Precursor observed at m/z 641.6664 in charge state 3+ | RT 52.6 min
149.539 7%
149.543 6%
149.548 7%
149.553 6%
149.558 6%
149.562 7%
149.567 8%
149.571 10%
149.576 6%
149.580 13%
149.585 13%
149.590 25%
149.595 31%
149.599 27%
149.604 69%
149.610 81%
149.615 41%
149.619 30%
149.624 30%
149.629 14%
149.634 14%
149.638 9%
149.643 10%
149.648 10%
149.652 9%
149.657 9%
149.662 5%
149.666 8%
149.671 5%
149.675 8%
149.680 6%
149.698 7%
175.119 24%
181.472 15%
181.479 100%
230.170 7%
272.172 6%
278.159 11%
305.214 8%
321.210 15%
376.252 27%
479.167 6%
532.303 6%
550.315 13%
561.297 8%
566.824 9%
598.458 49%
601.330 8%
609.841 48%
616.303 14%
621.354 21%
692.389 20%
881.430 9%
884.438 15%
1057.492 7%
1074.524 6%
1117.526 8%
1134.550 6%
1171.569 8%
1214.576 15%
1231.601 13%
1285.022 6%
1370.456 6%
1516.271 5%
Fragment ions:
* 376.252 = b1
* 175.119 = y1
* 621.354 = b4
* 692.389 = b5
* 1214.576 = y12-NH3
* 616.303 = y12^2
* 1231.601 = y12
* 550.315 = b3
* 1117.526 = y11-NH3
* 305.214 = intact tag
* 532.303 = b3-H2O
* 1134.550 = y11
Suggested sequence: (tmtpro)-ASSAAPSGSGEAESVRR
Reliability: 90%
Theoretical neutral mass: 1921.9778 Da
Explained intensity: 17%
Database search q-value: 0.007
Source protein: Pantothenate kinase 2, mitochondrial (Pank2, Q7M753)
Location: 54-70
Taxon: Mus musculus
Neutral mass: 1921.977 Da
Stretches of unproven order: S7-R16

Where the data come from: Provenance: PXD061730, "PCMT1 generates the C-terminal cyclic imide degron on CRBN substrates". Species listed for the study: Homo sapiens and Mus musculus. Conditions of this sample: run type: fraction series; material: hippocampus; tmt channels: wild type and Crbn knockout mice (4 each); fraction: 10. The protease here was trypsin. Instrument: Orbitrap Eclipse (fragmentation by HCD).